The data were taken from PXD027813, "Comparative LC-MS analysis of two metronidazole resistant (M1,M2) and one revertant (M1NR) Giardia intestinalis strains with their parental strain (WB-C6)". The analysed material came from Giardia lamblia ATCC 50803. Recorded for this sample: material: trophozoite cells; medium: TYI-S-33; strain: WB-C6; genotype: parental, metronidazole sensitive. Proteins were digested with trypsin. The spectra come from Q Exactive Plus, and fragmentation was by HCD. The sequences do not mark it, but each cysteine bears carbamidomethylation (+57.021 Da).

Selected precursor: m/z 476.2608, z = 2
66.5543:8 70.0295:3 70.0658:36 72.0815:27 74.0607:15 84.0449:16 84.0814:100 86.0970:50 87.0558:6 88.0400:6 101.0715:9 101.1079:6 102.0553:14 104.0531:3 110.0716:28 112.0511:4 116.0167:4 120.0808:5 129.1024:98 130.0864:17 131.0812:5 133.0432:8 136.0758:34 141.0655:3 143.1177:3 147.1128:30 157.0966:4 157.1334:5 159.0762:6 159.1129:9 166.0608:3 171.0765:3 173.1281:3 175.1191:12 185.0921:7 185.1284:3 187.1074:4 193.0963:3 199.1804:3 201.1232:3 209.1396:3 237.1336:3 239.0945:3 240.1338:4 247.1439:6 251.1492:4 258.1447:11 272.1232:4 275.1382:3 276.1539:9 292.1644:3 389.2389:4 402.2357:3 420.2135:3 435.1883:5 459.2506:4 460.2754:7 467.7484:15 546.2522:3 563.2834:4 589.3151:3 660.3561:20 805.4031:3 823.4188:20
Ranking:
#1 KYAEAIEK 0.99
Calculated monoisotopic mass: 950.5073 Da; Precursor mass error: -0.3 ppm; Cleavages seen: 7 of 7; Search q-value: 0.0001; Source protein: Stress-induced-phosphoprotein 1 (GL50803_0027310, A8BX22); Residues: 255-262; Protein's organism: Giardia intestinalis
Peak labels:
m/z 84.0814: imm(K-NH3)
m/z 129.1024: y1-H2O
m/z 86.0970: imm(L/I)
m/z 136.0758: imm(Y)
m/z 147.1128: y1
m/z 823.4188: y7
m/z 660.3561: y6
m/z 130.0864: y1-NH3
m/z 84.0449: imm(E-H2O)
m/z 467.7484: prec-NH3 2+
m/z 102.0553: imm(E)
m/z 258.1447: y2-H2O
m/z 276.1539: y2
m/z 460.2754: y4
m/z 101.1079: a1
m/z 435.1883: int YAEA
m/z 563.2834: b5
m/z 272.1232: int AEA
m/z 389.2389: y3
m/z 589.3151: y5
m/z 275.1382: b2-NH3
m/z 292.1644: b2
m/z 546.2522: b5-NH3
m/z 805.4031: b7